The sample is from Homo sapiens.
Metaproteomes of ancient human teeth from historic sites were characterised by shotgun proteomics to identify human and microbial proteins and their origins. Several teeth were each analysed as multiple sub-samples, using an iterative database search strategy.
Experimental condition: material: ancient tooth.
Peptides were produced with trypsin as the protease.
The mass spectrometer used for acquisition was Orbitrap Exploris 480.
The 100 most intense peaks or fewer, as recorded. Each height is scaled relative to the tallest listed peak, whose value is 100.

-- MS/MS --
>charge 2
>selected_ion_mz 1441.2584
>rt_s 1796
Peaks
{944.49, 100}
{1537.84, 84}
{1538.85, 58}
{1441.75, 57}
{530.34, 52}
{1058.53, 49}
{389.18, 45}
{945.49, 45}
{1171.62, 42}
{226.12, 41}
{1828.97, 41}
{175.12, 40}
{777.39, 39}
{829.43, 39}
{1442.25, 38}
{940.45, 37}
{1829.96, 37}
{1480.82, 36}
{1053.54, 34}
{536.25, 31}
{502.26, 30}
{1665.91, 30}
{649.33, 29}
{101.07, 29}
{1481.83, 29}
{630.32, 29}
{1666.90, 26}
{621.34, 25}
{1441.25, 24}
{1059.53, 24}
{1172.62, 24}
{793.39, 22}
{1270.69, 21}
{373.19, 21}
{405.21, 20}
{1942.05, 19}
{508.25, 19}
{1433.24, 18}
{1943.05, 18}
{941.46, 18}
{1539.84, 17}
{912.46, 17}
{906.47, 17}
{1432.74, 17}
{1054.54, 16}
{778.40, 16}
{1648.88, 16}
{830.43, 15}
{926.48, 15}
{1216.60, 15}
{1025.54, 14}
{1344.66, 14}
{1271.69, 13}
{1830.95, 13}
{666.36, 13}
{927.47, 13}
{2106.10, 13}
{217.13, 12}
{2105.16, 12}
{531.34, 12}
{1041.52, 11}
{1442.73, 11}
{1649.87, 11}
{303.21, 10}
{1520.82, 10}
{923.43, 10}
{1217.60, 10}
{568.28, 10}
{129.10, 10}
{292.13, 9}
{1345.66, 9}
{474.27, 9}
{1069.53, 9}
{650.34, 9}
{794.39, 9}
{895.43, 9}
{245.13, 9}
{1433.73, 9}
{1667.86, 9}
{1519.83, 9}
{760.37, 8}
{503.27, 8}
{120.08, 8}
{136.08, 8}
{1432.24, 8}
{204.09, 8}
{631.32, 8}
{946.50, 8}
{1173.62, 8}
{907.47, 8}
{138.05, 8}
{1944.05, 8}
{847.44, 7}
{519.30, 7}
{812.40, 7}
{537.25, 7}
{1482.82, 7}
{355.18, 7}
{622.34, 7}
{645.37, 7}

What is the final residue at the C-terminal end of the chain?
Residue: arginine (R).

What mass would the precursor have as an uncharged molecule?
Applying (m/z − 1.00728) × 2 yields 2880.502 Da.

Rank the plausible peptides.
FPQYLQYLYQGPIVLNPW[Oxidation]DQVKR
Estimated probability: 85%
Other contenders: FPQYLQYLYQGPIVLNP[Oxidation]WDQVKR, 5%
Localization is not certain.

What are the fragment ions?
- 101.07: Imm-Q
- 120.08: Imm-F
- 136.08: Imm-Y
- 175.12: y(1)
- 217.13: a(2)
- 226.12: internal PQ
- 245.13: b(2)
- 292.13: internal QY
- 303.21: y(2)
- 355.18: b(3)-H2O
- 373.19: b(3)
- 389.18: internal PQY
- 405.21: internal QYL
- 502.26: internal PQYL
- 503.27: internal PQYL iso1
- 508.25: a(4)
- 530.34: y(4)
- 531.34: y(4) iso1
- 536.25: b(4)
- 537.25: b(4) iso1
- 568.28: internal YLQY
- 621.34: a(5)
- 622.34: a(5) iso1
- 630.32: internal PQYLQ
- 631.32: internal PQYLQ iso1
- 645.37: y(5)
- 649.33: b(5)
- 650.34: b(5) iso1
- 760.37: b(6)-NH3
- 777.39: b(6)
- 778.40: b(6) iso1
- 793.39: internal PQYLQY
- 794.39: internal PQYLQY iso1
- 829.43: y(6)-H2O
- 830.43: y(6)-H2O iso1
- 847.44: y(6)
- 906.47: y(15)-NH3^2+
- 912.46: a(7)
- 923.43: b(7)-NH3
- 926.48: y(7)-H2O
- 940.45: b(7)
- 941.46: b(7) iso1
- 944.49: y(7)
- 945.49: y(7) iso1
- 946.50: y(7) iso2
- 1025.54: a(8)
- 1041.52: y(8)-NH3
- 1053.54: b(8)
- 1054.54: b(8) iso1
- 1058.53: y(8)
- 1059.53: y(8) iso1
- 1171.62: y(9)
- 1172.62: y(9) iso1
- 1173.62: y(9) iso2
- 1216.60: b(9)
- 1217.60: b(9) iso1
- 1270.69: y(10)
- 1271.69: y(10) iso1
- 1344.66: b(10)
- 1345.66: b(10) iso1
- 1432.24: parent-H2O^2+
- 1432.74: parent-NH3^2+
- 1433.24: parent-NH3^2+ iso1
- 1433.73: parent-NH3^2+ iso2
- 1441.25: parent^2+
- 1441.75: parent^2+ iso1
- 1442.25: parent^2+ iso2
- 1480.82: y(12)
- 1481.83: y(12) iso1
- 1482.82: y(12) iso2
- 1519.83: y(13)-H2O
- 1520.82: y(13)-NH3
- 1537.84: y(13)
- 1538.85: y(13) iso1
- 1648.88: y(14)-NH3
- 1649.87: y(14)-NH3 iso1
- 1665.91: y(14)
- 1828.97: y(15)
- 1829.96: y(15) iso1
- 1942.05: y(16)
- 1943.05: y(16) iso1
- 1944.05: y(16) iso2